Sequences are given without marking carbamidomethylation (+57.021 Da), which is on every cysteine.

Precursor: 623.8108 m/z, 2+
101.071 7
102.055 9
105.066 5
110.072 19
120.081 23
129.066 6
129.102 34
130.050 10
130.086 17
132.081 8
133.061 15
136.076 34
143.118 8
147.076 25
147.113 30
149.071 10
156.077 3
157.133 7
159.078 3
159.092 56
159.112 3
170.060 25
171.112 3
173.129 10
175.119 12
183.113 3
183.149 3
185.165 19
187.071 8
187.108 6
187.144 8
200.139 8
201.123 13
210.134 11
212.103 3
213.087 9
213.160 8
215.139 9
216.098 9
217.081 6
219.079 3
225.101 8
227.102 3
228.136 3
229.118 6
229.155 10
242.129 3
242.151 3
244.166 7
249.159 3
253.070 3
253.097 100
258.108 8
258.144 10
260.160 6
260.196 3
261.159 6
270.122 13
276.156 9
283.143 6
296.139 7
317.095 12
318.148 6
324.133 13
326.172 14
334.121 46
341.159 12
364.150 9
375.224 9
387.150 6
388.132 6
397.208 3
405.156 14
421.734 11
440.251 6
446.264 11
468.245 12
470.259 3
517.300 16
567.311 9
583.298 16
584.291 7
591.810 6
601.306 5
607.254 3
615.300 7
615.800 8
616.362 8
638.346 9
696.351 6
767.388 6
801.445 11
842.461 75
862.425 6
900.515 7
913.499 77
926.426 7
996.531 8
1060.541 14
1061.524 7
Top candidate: WM(+15.99)APEVAAVEK
Probability correct: 0.99
Modifications: oxidation on M2 | Elemental formula: C56H87N13O17S | Calculated mass: 1245.6064 Da | Matched intensity: 44% | Bond coverage: 9 of 10 | Protein match: Mitogen-activated protein kinase kinase kinase kinase 5 (MAP4K5, Q9Y4K4) | Residues: 181-191 | Species: Homo sapiens
Interpreted peaks: y1 +K at 147.113; y2 +E at 276.156; y3 +V at 375.224; y4 +A at 446.264; y5 +A at 517.300; y6 +V at 616.362; y8 +PE at 842.461; y8²⁺ at 421.734; y9 +A at 913.499; y10 +M(+15.99) at 1060.541; b2 +WM(+15.99) at 334.121; b3 +A at 405.156; y1-H2O at 129.102; y1-NH3 at 130.086; y2-H2O at 258.144; y10-CH4SO at 996.531; b2-CH4SO at 270.122; b3-CH4SO at 341.159; b3-H2O at 387.150; prec-CH4SO²⁺ at 591.810; prec-NH3²⁺ at 615.300; int VAA at 242.151; int PEV at 326.172; int APEV at 397.208; int PEVAA at 468.245; int PEVAAV at 567.311; Imm-E at 102.055; Imm-W at 159.092; prec-NH3²⁺ isotope at 615.800

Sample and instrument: Sample source (organism): Homo sapiens. Sample details: extract: multidrug inhibitor bead kinase enrichment; method: 2 m monolithic silica-C18 column, Q Exactive. Fragmentation by HCD.